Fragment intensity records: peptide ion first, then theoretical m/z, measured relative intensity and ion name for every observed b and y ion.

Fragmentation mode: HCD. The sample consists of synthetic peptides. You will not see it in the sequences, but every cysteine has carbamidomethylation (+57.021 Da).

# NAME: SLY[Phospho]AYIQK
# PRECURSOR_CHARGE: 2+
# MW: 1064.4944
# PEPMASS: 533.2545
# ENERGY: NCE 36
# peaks
moz=147.11, rel_int=3701, annotation=y1; moz=201.12, rel_int=5898, annotation=b2; moz=275.17, rel_int=6499, annotation=y2; moz=388.26, rel_int=4900, annotation=y3;
moz=444.15, rel_int=5801, annotation=b3; moz=489.74, rel_int=1200, annotation=y7++; moz=515.19, rel_int=5400, annotation=b4; moz=551.32, rel_int=3000, annotation=y4;
moz=622.36, rel_int=4600, annotation=y5; moz=678.25, rel_int=1100, annotation=b5; moz=865.39, rel_int=10000, annotation=y6; moz=978.47, rel_int=400, annotation=y7

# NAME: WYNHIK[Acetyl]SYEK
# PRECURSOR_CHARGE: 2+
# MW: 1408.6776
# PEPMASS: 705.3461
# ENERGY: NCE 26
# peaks
moz=147.11, rel_int=3601, annotation=y1; moz=276.16, rel_int=2200, annotation=y2; moz=350.15, rel_int=2900, annotation=b2; moz=439.22, rel_int=1200, annotation=y3;
moz=464.19, rel_int=1400, annotation=b3; moz=473.75, rel_int=1400, annotation=y7++; moz=486.24, rel_int=200, annotation=b7++; moz=526.25, rel_int=3899, annotation=y4;
moz=530.77, rel_int=8701, annotation=y8++; moz=601.25, rel_int=2600, annotation=b4; moz=612.31, rel_int=6299, annotation=y9++; moz=632.29, rel_int=500, annotation=b9++;
moz=696.36, rel_int=10000, annotation=y5; moz=714.34, rel_int=3301, annotation=b5; moz=809.44, rel_int=5400, annotation=y6; moz=884.44, rel_int=3000, annotation=b6;
moz=946.50, rel_int=5298, annotation=y7; moz=971.47, rel_int=1400, annotation=b7; moz=1060.54, rel_int=8398, annotation=y8; moz=1134.54, rel_int=1600, annotation=b8;
moz=1223.61, rel_int=1801, annotation=y9; moz=1263.58, rel_int=3501, annotation=b9

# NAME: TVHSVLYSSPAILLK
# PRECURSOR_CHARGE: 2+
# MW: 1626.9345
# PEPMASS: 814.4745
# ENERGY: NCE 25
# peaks
moz=147.11, rel_int=500, annotation=y1; moz=201.12, rel_int=200, annotation=b2; moz=260.20, rel_int=900, annotation=y2; moz=338.18, rel_int=3401, annotation=b3;
moz=373.28, rel_int=1100, annotation=y3; moz=425.21, rel_int=1801, annotation=b4; moz=486.36, rel_int=200, annotation=y4; moz=496.29, rel_int=400, annotation=y9++;
moz=524.28, rel_int=2600, annotation=b5; moz=571.80, rel_int=300, annotation=b11++; moz=628.34, rel_int=600, annotation=b12++; moz=637.37, rel_int=3101, annotation=b6;
moz=654.45, rel_int=1000, annotation=y6; moz=684.88, rel_int=500, annotation=b13++; moz=714.42, rel_int=10000, annotation=y13++; moz=741.42, rel_int=100, annotation=b14++;
moz=741.49, rel_int=1300, annotation=y7; moz=763.95, rel_int=200, annotation=y14++; moz=800.43, rel_int=1400, annotation=b7; moz=828.52, rel_int=2800, annotation=y8;
moz=887.46, rel_int=700, annotation=b8; moz=974.49, rel_int=300, annotation=b9; moz=991.58, rel_int=4700, annotation=y9; moz=1104.67, rel_int=5200, annotation=y10;
moz=1142.58, rel_int=300, annotation=b11; moz=1203.73, rel_int=1600, annotation=y11; moz=1255.67, rel_int=600, annotation=b12; moz=1290.77, rel_int=3000, annotation=y12;
moz=1368.75, rel_int=600, annotation=b13; moz=1427.83, rel_int=200, annotation=y13; moz=1481.84, rel_int=200, annotation=b14

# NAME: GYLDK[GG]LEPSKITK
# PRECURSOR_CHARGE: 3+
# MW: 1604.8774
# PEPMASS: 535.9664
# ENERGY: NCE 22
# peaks
moz=147.11, rel_int=100, annotation=y1; moz=221.09, rel_int=1899, annotation=b2; moz=334.18, rel_int=500, annotation=b3; moz=337.22, rel_int=1500, annotation=y6++;
moz=401.74, rel_int=200, annotation=y7++; moz=449.20, rel_int=200, annotation=b4; moz=458.28, rel_int=200, annotation=y8++; moz=467.24, rel_int=600, annotation=b7++;
moz=579.35, rel_int=900, annotation=y9++; moz=636.86, rel_int=4299, annotation=y10++; moz=673.42, rel_int=2100, annotation=y6; moz=691.34, rel_int=200, annotation=b5;
moz=693.40, rel_int=10000, annotation=y11++; moz=730.39, rel_int=100, annotation=b12++; moz=774.94, rel_int=100, annotation=y12++; moz=802.47, rel_int=200, annotation=y7;
moz=804.43, rel_int=400, annotation=b6; moz=933.47, rel_int=500, annotation=b7

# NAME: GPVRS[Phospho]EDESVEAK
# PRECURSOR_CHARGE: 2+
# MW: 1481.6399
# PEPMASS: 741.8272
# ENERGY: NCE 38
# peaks
moz=147.11, rel_int=6802, annotation=y1; moz=155.08, rel_int=1200, annotation=b2; moz=218.15, rel_int=10000, annotation=y2; moz=347.19, rel_int=2600, annotation=y3;
moz=410.25, rel_int=1300, annotation=b4; moz=446.26, rel_int=800, annotation=y4; moz=519.20, rel_int=900, annotation=b9++; moz=533.29, rel_int=1300, annotation=y5;
moz=577.25, rel_int=1801, annotation=b5; moz=662.34, rel_int=1300, annotation=y6; moz=821.32, rel_int=2300, annotation=b7; moz=906.41, rel_int=600, annotation=y8;
moz=950.36, rel_int=1801, annotation=b8; moz=1037.39, rel_int=1600, annotation=b9; moz=1265.50, rel_int=1500, annotation=b11; moz=1336.54, rel_int=700, annotation=b12

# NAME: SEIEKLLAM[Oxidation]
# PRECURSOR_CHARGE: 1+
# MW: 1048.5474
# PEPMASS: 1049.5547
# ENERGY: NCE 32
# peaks
moz=166.05, rel_int=500, annotation=y1; moz=217.08, rel_int=2600, annotation=b2; moz=237.09, rel_int=800, annotation=y2; moz=330.17, rel_int=2800, annotation=b3;
moz=350.17, rel_int=200, annotation=y3; moz=459.21, rel_int=3999, annotation=b4; moz=463.26, rel_int=400, annotation=y4; moz=587.30, rel_int=2000, annotation=b5;
moz=591.35, rel_int=1400, annotation=y5; moz=700.39, rel_int=10000, annotation=b6; moz=720.40, rel_int=400, annotation=y6; moz=813.47, rel_int=4399, annotation=b7;
moz=833.48, rel_int=300, annotation=y7; moz=884.51, rel_int=2000, annotation=b8

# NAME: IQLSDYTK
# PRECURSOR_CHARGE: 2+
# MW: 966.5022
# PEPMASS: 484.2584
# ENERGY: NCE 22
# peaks
moz=147.11, rel_int=300, annotation=y1; moz=242.15, rel_int=10000, annotation=b2; moz=248.16, rel_int=300, annotation=y2; moz=355.23, rel_int=900, annotation=b3;
moz=411.22, rel_int=500, annotation=y3; moz=427.72, rel_int=1500, annotation=y7++; moz=526.25, rel_int=200, annotation=y4; moz=613.28, rel_int=1899, annotation=y5;
moz=726.37, rel_int=7798, annotation=y6; moz=854.43, rel_int=1200, annotation=y7

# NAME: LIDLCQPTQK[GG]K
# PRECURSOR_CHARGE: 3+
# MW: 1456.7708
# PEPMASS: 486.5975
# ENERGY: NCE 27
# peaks
moz=147.11, rel_int=700, annotation=y1; moz=227.18, rel_int=2600, annotation=b2; moz=342.20, rel_int=2100, annotation=b3; moz=358.21, rel_int=2500, annotation=y5++;
moz=389.25, rel_int=1100, annotation=y2; moz=455.29, rel_int=1000, annotation=b4; moz=502.25, rel_int=2300, annotation=y7++; moz=517.31, rel_int=1100, annotation=y3;
moz=558.80, rel_int=800, annotation=y8++; moz=615.32, rel_int=600, annotation=b5; moz=616.31, rel_int=3301, annotation=y9++; moz=618.36, rel_int=1400, annotation=y4;
moz=672.85, rel_int=1300, annotation=y10++; moz=715.41, rel_int=10000, annotation=y5; moz=743.38, rel_int=300, annotation=b6; moz=843.47, rel_int=700, annotation=y6;
moz=1003.50, rel_int=700, annotation=y7

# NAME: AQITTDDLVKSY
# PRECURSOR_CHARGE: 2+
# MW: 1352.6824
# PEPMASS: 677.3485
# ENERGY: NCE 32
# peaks
moz=182.08, rel_int=700, annotation=y1; moz=200.10, rel_int=10000, annotation=b2; moz=269.11, rel_int=1000, annotation=y2; moz=313.19, rel_int=1100, annotation=b3;
moz=397.21, rel_int=3899, annotation=y3; moz=414.23, rel_int=400, annotation=b4; moz=496.28, rel_int=1000, annotation=y4; moz=724.39, rel_int=600, annotation=y6;
moz=745.34, rel_int=200, annotation=b7; moz=839.41, rel_int=600, annotation=y7; moz=858.42, rel_int=200, annotation=b8; moz=940.46, rel_int=1300, annotation=y8;
moz=1041.51, rel_int=2600, annotation=y9; moz=1154.59, rel_int=1700, annotation=y10

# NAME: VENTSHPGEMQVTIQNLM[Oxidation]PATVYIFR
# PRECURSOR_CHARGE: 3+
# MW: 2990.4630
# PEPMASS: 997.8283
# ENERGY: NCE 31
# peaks
moz=175.12, rel_int=900, annotation=y1; moz=229.12, rel_int=700, annotation=b2; moz=322.19, rel_int=400, annotation=y2; moz=343.16, rel_int=400, annotation=b3;
moz=483.77, rel_int=300, annotation=y8++; moz=598.33, rel_int=700, annotation=y4; moz=605.76, rel_int=400, annotation=b11++; moz=668.30, rel_int=1000, annotation=b6;
moz=705.82, rel_int=500, annotation=b13++; moz=798.45, rel_int=600, annotation=y6; moz=869.49, rel_int=500, annotation=y7; moz=883.41, rel_int=300, annotation=b16++;
moz=939.95, rel_int=600, annotation=b17++; moz=951.42, rel_int=400, annotation=b9; moz=966.54, rel_int=10000, annotation=y8; moz=1082.46, rel_int=600, annotation=b10;
moz=1113.58, rel_int=1899, annotation=y9; moz=1210.52, rel_int=900, annotation=b11; moz=1226.66, rel_int=500, annotation=y10; moz=1309.58, rel_int=1000, annotation=b12;
moz=1410.63, rel_int=600, annotation=b13; moz=1523.72, rel_int=600, annotation=b14

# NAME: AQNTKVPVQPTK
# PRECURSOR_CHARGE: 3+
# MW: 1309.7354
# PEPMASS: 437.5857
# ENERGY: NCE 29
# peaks
moz=147.11, rel_int=900, annotation=y1; moz=200.10, rel_int=2900, annotation=b2; moz=248.16, rel_int=800, annotation=y2; moz=272.15, rel_int=400, annotation=b5++;
moz=335.20, rel_int=3401, annotation=y6++; moz=345.21, rel_int=5601, annotation=y3; moz=370.21, rel_int=400, annotation=b7++; moz=473.27, rel_int=1000, annotation=y4;
moz=543.29, rel_int=1100, annotation=b5; moz=556.33, rel_int=600, annotation=y10++; moz=572.34, rel_int=1300, annotation=y5; moz=642.36, rel_int=600, annotation=b6;
moz=669.39, rel_int=10000, annotation=y6; moz=768.46, rel_int=1400, annotation=y7; moz=838.48, rel_int=100, annotation=b8